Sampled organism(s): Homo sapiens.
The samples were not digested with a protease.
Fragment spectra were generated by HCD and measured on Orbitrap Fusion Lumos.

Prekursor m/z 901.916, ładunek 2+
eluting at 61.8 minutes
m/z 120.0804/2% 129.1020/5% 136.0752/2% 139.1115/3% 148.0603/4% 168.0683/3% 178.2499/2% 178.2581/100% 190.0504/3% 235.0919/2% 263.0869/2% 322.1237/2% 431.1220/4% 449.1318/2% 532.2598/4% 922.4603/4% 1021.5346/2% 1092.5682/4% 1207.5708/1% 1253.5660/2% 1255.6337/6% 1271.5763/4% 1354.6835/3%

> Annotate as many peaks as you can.
148.06 (y1) | 235.09 (y2) | 322.12 (y3) | 532.26 (y5) | 922.46 (y8) | 1021.53 (y9) | 1092.57 (y10) | 1255.63 (y11) | 1354.68 (y12) | 449.13 (b4) | 1271.58 (b11) | 431.12 (b4-18) | 1207.57 (b11-64) | 1253.57 (b11-18) | 120.08 (imm. F) | 136.08 (imm. Y)

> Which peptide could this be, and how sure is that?
EDGM[Oxidation]VYAVRSFPLSSE
Estimated confidence: 99%